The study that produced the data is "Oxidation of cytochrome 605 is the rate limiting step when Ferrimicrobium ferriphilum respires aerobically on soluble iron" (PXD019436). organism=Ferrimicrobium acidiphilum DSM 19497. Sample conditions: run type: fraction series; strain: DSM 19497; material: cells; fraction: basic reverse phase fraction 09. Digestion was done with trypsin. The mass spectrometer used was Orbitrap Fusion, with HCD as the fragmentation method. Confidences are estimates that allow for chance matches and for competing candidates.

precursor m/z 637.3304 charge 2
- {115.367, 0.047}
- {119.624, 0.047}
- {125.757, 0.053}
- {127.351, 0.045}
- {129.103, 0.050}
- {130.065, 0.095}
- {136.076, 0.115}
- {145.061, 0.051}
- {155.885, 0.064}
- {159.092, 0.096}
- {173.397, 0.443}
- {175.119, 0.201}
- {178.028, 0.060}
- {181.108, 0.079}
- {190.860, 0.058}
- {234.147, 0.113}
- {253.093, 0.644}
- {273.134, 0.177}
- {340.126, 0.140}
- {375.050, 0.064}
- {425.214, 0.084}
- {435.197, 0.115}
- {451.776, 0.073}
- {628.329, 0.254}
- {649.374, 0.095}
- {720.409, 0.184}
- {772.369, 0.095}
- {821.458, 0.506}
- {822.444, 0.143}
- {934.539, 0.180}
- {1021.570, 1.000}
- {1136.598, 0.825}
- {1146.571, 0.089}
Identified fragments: 175.119 y(1) +R; 649.374 y(5); 720.409 y(6) +A; 821.458 y(7) +T; 934.539 y(8) +I; 1021.570 y(9) +S; 1136.598 y(10) +D; 253.093 b(2) +HD; 340.126 b(3) +S; 772.369 b(7); 435.197 b(4)-H2O; 628.329 precursor-H2O²⁺
Peptide: HDSITAFIVDR
Match confidence: 0.99
Not ruled out: none
Modified residues: none
Chemical formula: C56H88N16O18
Theoretical neutral mass: 1272.6463 Da
Intensity explained: 67%
From protein: Acyl-CoA dehydrogenase (mmgC3, A0A0D8FUZ2)
Position in protein: 182-192
Protein's organism: Ferrimicrobium acidiphilum
Precursor neutral mass: 1272.646 Da